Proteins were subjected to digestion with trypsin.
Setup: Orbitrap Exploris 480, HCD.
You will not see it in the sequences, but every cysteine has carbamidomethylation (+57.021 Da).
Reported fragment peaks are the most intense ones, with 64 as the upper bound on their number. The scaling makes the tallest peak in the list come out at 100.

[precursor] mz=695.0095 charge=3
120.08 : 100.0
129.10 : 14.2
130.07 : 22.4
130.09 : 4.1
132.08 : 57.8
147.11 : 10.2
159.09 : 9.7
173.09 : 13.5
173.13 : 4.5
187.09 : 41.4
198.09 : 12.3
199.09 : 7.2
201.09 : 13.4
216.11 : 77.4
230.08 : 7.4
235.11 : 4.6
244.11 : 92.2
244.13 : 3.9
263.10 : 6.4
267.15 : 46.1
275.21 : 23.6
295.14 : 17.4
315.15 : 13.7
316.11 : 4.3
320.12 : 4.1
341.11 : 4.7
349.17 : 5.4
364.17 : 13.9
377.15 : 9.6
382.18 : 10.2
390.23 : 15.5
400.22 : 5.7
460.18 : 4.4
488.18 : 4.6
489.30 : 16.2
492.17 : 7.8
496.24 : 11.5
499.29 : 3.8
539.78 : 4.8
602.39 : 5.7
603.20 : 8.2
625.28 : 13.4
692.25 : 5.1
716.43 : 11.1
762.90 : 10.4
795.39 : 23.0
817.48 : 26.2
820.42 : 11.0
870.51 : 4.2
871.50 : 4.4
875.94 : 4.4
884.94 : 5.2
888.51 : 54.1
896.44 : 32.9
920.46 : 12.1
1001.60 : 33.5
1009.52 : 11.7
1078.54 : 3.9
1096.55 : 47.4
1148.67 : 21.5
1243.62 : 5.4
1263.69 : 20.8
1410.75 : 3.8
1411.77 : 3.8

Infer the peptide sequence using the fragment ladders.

Taking the precursor at m/z 695.0095 with its charge of 3+, we get a neutral mass of 2082.007 Da.

y series, read from the C-terminus, beginning at water plus a proton (19.018):
y1 147.11: +128.09 = K
y2 275.21: +128.10 = K
y3 390.23: +115.02 = D
y4 489.30: +99.07 = V
y5 602.39: +113.09 = L/I
y6 716.43: +114.04 = N
y7 817.48: +101.05 = T
y8 888.51: +71.03 = A
y9 1001.60: +113.09 = L/I
y10 1148.67: +147.07 = F
y11 1263.69: +115.02 = D
y12 1410.75: +147.06 = F
Intact peptide (MH+) less the final y ion: 672.26 = a gap, left open

b-ion series, N-terminus onward, starting at 1.007 (a proton):
b2 244.11: +243.10 = a gap, perhaps D + K, or D + Q, or E + N, or G + W
b3 315.15: +71.04 = A

Joining the ladders at b 315.15 and y 1410.75: 358.12 = a gap, left open

Result: [gap 243.10]A[gap 358.12]FDFLATNLVDKK, incomplete where a mass is shown. Read L as L or I.

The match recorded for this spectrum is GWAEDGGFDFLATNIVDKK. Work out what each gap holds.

243.10 Da is GW, whose residues add up to 243.101.
358.12 Da is EDGG, whose residues add up to 358.112.
Calculated mass 2082.006 Da; observed 2082.007 Da.

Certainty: confident
Ions assigned:
147.11: y1
275.21: y2
390.23: y3
489.30: y4
602.39: y5
716.43: y6
817.48: y7
888.51: y8
1001.60: y9
1148.67: y10
1263.69: y11
1410.75: y12
762.90: y14^2+
820.42: y15^2+
884.94: y16^2+
920.46: y17^2+
244.11: b2
315.15: b3
129.10: y1-H2O
130.09: y1-NH3
870.51: y8-H2O
875.94: y16-H2O^2+
216.11: a2
173.09: internal AT
201.09: internal AE
230.08: internal DGG
235.11: internal FD-CO
244.13: internal DK
263.10: internal FD
316.11: internal AED
320.12: internal GFD
377.15: internal DGGF
400.22: internal LATN
120.08: immonium F
159.09: immonium W
1411.77: y12 iso1
Probably co-isolated: FFSLTGIEFSDK/2 at m/z 695.85, with b2 295.14, y3 349.17, b3 382.18, y4 496.24, y5 625.28, y7 795.39, y8 896.44, y9 1009.52, y10 1096.55, y11 1243.62